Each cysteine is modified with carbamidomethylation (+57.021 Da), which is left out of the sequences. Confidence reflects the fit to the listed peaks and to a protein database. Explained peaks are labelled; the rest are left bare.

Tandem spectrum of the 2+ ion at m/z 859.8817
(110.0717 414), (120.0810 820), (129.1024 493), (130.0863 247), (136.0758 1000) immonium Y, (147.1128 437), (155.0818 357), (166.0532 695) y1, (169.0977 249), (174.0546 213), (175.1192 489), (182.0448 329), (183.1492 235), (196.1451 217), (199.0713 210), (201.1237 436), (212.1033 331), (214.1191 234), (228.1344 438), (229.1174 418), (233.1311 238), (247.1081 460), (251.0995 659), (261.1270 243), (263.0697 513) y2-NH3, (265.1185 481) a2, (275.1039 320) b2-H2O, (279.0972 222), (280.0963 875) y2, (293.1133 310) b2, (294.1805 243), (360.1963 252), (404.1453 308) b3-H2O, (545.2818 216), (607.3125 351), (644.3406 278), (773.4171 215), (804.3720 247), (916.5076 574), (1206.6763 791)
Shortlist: {"EYEANYLESLNLNM(+15.99)": "60%", "another sequence or form": "40%"}

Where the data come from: Organisms in this study: Spodoptera frugiperda and Trichoplusia ni. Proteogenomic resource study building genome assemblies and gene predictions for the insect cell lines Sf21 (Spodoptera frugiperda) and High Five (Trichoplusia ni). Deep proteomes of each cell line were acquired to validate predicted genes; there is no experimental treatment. Conditions of this sample: strain: Sf21; material: cells; extract: tryptic peptides, high pH reversed-phase prefractionated; method: MaxQuant Andromeda peak list, HCD FTMS. Enzyme used for proteolysis: trypsin. Fragments with a clear isotope pattern were recalculated as singly charged ions.